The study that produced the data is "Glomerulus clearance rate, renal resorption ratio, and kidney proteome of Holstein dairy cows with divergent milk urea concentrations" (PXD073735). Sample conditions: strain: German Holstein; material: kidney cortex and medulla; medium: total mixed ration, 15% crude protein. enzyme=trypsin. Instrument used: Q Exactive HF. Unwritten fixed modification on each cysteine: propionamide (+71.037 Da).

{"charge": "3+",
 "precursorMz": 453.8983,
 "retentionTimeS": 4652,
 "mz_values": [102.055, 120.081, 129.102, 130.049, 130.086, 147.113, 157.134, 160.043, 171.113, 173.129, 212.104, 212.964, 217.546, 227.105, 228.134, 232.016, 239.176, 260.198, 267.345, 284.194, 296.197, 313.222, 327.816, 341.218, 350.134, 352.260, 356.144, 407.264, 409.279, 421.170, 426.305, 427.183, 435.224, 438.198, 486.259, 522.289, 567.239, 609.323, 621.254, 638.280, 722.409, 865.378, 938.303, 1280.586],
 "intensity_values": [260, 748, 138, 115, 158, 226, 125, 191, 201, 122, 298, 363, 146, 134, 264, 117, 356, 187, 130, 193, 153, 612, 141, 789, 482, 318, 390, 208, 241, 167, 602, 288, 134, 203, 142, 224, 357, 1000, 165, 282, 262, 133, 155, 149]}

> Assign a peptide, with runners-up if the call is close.
PNPEEALSDFLK (firm)

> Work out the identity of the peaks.
- imm. E, 102.06
- imm. F, 120.08
- y1-H2O, 129.10
- y1-NH3, 130.09
- y1, 147.11
- b2, 212.10
- y2, 260.20
- internal SDF, 350.13
- internal PEE, 356.14
- y3, 407.26
- b4-NH3, 421.17
- internal PEEA, 427.18
- b4, 438.20
- y4, 522.29
- b5, 567.24
- y5, 609.32
- b6-NH3, 621.25
- b6, 638.28
- y6, 722.41

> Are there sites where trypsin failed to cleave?
No site was missed.

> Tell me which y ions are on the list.
y1, y2, y3, y4, y5 and y6.

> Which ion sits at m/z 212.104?
Peak m/z 212.104 -> b2: the first 2 residues (PN), charge 1+.

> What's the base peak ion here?
Ion y5 is the peak at m/z 609.323: the last 5 residues (SDFLK), charge 1+.